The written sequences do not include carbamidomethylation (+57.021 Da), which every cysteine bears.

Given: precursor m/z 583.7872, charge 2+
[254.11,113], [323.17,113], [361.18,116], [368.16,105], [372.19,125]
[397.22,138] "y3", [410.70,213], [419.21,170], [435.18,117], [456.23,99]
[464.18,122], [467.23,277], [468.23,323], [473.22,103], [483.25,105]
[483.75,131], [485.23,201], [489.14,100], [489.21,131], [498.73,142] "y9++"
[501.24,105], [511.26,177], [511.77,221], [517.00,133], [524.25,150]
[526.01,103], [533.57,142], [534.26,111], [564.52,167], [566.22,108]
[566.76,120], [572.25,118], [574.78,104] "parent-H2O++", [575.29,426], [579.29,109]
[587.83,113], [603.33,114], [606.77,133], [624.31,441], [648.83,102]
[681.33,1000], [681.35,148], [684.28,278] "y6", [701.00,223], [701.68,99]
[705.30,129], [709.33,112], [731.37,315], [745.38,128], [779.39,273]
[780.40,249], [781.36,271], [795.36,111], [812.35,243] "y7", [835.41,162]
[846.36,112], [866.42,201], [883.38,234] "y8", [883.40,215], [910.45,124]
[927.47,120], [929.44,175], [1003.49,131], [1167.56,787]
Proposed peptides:
* LGIAQDDGSYK	very likely, 90%
Modifications: none; Observed mass: 1165.560 Da; Residues whose order the peaks leave open: L1-G2, D6-G8, S9-K11
Probably mixed in: SGGPSVGGFSSAR, charge 2, m/z 583.28; its peaks: b6 485.23, y6 624.31, y7 681.33, y8 780.40

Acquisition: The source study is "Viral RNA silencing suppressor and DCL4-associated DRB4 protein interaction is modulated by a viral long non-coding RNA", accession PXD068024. The sample originates from Nicotiana benthamiana. Proteolysis: trypsin.